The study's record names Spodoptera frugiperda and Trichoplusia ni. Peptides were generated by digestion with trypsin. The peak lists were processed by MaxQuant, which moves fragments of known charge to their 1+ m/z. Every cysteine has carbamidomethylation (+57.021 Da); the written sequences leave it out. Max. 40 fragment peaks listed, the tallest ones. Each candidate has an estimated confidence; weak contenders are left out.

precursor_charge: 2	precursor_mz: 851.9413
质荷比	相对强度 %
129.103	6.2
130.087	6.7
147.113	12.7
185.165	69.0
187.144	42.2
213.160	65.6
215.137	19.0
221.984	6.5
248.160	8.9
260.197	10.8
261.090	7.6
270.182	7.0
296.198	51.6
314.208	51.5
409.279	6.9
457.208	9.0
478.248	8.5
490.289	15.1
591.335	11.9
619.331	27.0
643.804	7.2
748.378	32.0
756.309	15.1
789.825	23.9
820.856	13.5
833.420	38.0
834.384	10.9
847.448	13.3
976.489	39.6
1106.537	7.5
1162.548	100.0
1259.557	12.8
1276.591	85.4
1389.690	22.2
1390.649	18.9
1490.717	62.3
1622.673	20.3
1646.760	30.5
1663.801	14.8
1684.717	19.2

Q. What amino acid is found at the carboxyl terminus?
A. Lysine, symbol K.

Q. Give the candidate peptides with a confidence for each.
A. VLTLNGEEVEETEIK (99%)

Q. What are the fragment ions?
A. 1162.548 (y10), 1276.591 (y11), 185.165 (a2), 213.160 (b2), 1490.717 (y13), 296.198 (b3-H2O), 314.208 (b3), 976.489 (y8), 748.378 (y6), 619.331 (y5), 1389.690 (y12), 490.289 (y4), 847.448 (y7), 1259.557 (y11-NH3), 147.113 (y1), 260.197 (y2), 409.279 (b4-H2O), 130.087 (y1-NH3), 129.103 (y1-H2O)